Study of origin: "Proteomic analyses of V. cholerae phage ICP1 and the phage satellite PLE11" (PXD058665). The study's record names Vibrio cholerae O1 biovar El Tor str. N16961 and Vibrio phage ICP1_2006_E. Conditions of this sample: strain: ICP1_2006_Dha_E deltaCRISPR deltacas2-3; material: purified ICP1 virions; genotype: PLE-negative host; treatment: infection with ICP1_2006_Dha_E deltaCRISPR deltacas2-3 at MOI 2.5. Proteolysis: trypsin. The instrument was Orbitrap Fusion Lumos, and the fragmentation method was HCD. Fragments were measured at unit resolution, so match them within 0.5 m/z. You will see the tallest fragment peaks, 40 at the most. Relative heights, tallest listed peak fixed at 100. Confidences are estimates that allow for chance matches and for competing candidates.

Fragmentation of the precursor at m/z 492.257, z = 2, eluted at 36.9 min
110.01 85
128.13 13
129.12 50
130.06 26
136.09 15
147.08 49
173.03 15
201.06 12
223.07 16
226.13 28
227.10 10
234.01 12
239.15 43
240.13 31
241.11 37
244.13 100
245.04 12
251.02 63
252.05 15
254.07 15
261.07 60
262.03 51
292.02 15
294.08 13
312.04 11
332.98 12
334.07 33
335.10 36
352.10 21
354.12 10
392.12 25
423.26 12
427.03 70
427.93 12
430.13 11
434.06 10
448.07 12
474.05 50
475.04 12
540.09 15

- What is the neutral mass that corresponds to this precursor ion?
  Evaluating 2 × (m/z − 1.00728) gives 982.499 Da.

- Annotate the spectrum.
  147.08 (y1), 244.13 (y2), 430.13 (y4), 201.06 (b2), 129.12 (y1-H2O), 173.03 (a2), 226.13 (y2-H2O or b4 2+), 110.01 (immonium H)

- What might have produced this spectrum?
  VTLHCADPK [0.95]

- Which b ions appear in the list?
  b2.

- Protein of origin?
  Uncharacterized protein ORF123 (ORF123, F1D1E6, Vibrio phage), residues 9 to 17.

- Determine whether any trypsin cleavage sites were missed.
  Zero missed sites.

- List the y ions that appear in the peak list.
  y1, y2 and y4.